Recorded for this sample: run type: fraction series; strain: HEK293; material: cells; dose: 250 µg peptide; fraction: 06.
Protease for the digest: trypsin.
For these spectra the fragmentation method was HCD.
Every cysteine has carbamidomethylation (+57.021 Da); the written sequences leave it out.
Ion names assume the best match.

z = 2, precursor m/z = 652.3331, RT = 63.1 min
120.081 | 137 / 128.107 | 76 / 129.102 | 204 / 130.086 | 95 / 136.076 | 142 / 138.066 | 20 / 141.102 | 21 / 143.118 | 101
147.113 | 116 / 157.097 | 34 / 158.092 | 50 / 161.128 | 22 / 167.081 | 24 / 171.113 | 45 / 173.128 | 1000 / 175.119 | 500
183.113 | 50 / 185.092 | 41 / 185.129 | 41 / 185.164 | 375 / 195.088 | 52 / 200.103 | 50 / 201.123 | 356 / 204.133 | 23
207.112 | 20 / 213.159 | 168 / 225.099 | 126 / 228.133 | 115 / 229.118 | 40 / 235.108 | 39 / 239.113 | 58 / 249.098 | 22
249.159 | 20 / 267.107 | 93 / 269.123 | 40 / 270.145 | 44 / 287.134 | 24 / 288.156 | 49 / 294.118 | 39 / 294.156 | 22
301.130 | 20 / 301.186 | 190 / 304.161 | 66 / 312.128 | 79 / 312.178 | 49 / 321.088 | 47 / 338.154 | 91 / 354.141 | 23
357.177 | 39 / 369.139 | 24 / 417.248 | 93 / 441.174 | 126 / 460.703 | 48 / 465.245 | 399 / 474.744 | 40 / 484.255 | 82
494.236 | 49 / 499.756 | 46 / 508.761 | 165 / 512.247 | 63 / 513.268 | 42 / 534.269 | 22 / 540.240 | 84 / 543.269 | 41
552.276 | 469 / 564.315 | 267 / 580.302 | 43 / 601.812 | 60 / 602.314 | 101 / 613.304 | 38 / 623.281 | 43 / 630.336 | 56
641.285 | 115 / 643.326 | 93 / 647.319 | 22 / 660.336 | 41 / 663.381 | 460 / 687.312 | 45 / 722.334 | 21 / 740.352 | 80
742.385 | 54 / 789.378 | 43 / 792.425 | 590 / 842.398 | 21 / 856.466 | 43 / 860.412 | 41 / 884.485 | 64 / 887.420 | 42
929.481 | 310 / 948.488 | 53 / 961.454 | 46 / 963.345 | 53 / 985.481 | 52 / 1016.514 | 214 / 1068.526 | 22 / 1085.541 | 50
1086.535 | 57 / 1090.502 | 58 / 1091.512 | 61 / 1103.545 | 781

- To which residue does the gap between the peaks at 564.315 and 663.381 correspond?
  The match is valine (V): gap 99.066, residue mass 99.068.

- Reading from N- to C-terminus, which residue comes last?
  Arginine, written R.

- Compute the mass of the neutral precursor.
  1302.652 Da = 2 × (m/z − 1.00728).

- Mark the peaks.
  {"120.08": "imm(F)", "158.09": "y_1-NH3", "173.13": "a_2", "175.12": "y_1", "183.11": "b_2-H2O", "201.12": "b_2", "225.10": "internal SH", "229.12": "internal EV", "239.11": "internal HE-CO", "249.10": "internal HE-H2O", "267.11": "internal HE", "270.15": "b_3-H2O", "287.13": "y_2-NH3", "288.16": "b_3", "294.12": "internal SSH-H2O", "304.16": "y_2", "312.13": "internal SSH", "354.14": "internal SHE", "357.18": "b_4-H2O", "417.25": "y_3", "441.17": "internal SSHE", "465.25": "y_7++", "494.24": "b_5-H2O", "499.76": "y_8-H2O++", "508.76": "y_8++", "512.25": "b_5", "543.27": "y_9-H2O++", "552.28": "y_9++", "564.32": "y_4", "601.81": "y_10++", "623.28": "b_6-H2O", "641.29": "b_6", "643.33": "parent-H2O++", "663.38": "y_5", "740.35": "b_7", "792.43": "y_6", "887.42": "b_8", "929.48": "y_7", "1016.51": "y_8", "1085.54": "y_9-H2O", "1086.54": "y_9-H2O 13C", "1103.55": "y_9"}

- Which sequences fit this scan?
  TVSSHEVFLQ[Deamidated]R, probability 99%

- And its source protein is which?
  Sorting nexin-5 (SNX5, Q9Y5X3), residues 139 to 149.

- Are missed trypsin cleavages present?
  No missed sites.